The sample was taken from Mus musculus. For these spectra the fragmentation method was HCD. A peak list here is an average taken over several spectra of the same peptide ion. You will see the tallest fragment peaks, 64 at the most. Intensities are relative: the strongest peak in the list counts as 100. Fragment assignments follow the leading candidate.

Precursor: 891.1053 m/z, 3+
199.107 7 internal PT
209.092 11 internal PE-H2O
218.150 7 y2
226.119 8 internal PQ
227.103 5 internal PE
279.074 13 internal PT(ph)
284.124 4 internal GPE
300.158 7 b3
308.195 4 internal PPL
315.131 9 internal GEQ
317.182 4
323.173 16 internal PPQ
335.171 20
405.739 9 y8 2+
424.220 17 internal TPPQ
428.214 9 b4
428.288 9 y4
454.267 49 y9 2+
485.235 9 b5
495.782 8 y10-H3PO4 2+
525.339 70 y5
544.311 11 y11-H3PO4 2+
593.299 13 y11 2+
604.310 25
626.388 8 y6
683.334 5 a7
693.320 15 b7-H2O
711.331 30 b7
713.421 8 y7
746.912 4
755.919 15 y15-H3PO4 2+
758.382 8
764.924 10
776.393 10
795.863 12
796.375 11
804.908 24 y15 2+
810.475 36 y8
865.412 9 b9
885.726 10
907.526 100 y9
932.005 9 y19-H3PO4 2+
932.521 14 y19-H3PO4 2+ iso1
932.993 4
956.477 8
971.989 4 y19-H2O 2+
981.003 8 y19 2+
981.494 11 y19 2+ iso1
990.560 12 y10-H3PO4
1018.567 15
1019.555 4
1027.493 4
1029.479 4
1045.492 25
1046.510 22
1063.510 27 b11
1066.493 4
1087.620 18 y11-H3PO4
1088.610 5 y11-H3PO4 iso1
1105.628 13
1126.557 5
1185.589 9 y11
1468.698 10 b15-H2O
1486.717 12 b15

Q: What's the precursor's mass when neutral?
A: That works out to 2670.294 Da: (m/z − 1.00728) × 3.

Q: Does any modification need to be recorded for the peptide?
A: Yes, modified as follows: phosphorylation on T17.

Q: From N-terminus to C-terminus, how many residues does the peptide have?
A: 26 residues in total.

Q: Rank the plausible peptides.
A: LGEQGPEPGPTPPQTPT(ph)PPSTPPLAK (95%)